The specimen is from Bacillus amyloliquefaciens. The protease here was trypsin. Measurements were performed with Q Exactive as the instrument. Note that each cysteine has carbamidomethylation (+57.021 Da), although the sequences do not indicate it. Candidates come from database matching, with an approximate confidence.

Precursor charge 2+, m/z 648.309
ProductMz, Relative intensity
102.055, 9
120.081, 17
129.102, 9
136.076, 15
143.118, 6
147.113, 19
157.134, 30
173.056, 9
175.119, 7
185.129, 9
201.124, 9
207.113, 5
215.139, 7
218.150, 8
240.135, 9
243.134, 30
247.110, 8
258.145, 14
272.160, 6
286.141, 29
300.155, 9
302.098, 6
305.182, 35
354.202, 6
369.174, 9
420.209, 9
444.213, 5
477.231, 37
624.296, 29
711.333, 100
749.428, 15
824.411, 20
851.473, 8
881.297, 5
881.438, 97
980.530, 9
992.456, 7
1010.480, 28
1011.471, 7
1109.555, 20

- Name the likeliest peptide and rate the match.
  GDLEGISFGDSAK
Probability: 99%
Runners-up: none close

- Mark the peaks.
    147.113 y1
  218.150 y2
  305.182 y3
  420.209 y4
  477.231 y5
  624.296 y6
  711.333 y7
  824.411 y8
  881.438 y9
  1010.480 y10
  173.056 b2
  286.141 b3
  129.102 y1-H2O
  201.124 y2-NH3
  258.145 a3
  215.139 int LE-CO
  243.134 int LE
  300.155 int LEG
  102.055 immonium E
  120.081 immonium F

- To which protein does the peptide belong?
  2,3,4,5-tetrahydropyridine-2,6-dicarboxylate N-acetyltransferase (dapD, A0AAP3YF42), residues 28 to 40.

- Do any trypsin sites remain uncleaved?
  No, none.

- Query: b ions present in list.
  b2 and b3.